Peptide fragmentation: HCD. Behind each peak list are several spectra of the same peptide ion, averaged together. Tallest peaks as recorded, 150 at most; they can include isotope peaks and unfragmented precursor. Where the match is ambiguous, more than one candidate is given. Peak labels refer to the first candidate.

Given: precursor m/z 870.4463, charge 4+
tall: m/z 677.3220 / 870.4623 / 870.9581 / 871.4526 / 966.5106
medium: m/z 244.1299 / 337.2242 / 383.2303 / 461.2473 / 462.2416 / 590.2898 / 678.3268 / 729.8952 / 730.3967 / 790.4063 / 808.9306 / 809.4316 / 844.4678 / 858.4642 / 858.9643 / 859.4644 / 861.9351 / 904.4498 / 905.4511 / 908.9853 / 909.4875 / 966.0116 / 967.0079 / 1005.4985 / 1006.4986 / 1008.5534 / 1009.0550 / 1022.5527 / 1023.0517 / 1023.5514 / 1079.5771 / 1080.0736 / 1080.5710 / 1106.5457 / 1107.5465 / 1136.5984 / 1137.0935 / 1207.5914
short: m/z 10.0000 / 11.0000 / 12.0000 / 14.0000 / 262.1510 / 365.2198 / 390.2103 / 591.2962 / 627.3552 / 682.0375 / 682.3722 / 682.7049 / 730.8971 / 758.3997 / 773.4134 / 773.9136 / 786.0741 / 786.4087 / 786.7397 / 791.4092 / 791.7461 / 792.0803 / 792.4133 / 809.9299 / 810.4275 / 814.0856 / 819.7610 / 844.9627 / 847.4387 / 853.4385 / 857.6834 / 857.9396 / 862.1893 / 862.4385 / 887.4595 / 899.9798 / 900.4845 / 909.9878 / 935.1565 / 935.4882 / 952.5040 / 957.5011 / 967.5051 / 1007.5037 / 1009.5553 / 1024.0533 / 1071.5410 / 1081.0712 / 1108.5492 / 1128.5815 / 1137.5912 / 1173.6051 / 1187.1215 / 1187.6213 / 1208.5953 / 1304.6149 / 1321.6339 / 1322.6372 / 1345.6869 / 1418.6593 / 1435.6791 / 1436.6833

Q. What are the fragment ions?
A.
ion	m/z
y2	262.1510
y3	390.2103
y4	461.2473
y5	590.2898
y5 isotope	591.2962
y6	677.3220
y6 isotope	678.3268
b19^3	682.0375
b19^3 isotope	682.3722
b19^3 2nd isotope	682.7049
b13^2	729.8952
b13^2 isotope	730.3967
b13^2 2nd isotope	730.8971
b14^2	773.4134
b14^2 isotope	773.9136
y7	790.4063
y7 isotope	791.4092
y7 2nd isotope	792.4133
b15^2	808.9306
b15^2 isotope	809.4316
b15^2 2nd isotope	809.9299
b15^2 3rd isotope	810.4275
b16^2	858.4642
b16^2 isotope	858.9643
b16^2 2nd isotope	859.4644
b17-H2O^2	899.9798
b17-H2O^2 isotope	900.4845
y8	904.4498
y8 isotope	905.4511
b17^2	908.9853
b17^2 isotope	909.4875
b17^2 2nd isotope	909.9878
b18-NH3^2	957.5011
b18^2	966.0116
b18^2 isotope	966.5106
b18^2 2nd isotope	967.0079
b18^2 3rd isotope	967.5051
y9	1005.4985
y9 isotope	1006.4986
y9 2nd isotope	1007.5037
b19^2	1022.5527
b19^2 isotope	1023.0517
b19^2 2nd isotope	1023.5514
b19^2 3rd isotope	1024.0533
b20^2	1079.5771
b20^2 isotope	1080.0736
b20^2 2nd isotope	1080.5710
b20^2 3rd isotope	1081.0712
y10	1106.5457
y10 isotope	1107.5465
y10 2nd isotope	1108.5492
b21^2	1136.5984
b21^2 isotope	1137.0935
b21^2 2nd isotope	1137.5912
b22^2	1187.1215
b22^2 isotope	1187.6213
y11	1207.5914
y11 isotope	1208.5953
y12-NH3	1304.6149
y12	1321.6339
y12 isotope	1322.6372
y13-NH3	1418.6593
y13	1435.6791
y13 isotope	1436.6833

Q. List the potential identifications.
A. FRSSLGAIQNRLDSAVTNLNNTTTNLSEAQSR
Chance of being right: 0.99

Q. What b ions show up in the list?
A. b13, b14, b15, b16, b17, b18, b19, b20, b21 and b22.

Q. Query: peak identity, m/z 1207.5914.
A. The ion at m/z 1207.5914 is y11, corresponding to the last 11 residues (TTTNLSEAQSR), charge 1+.

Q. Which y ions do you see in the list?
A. y2, y3, y4, y5, y6, y7, y8, y9, y10, y11, y12 and y13.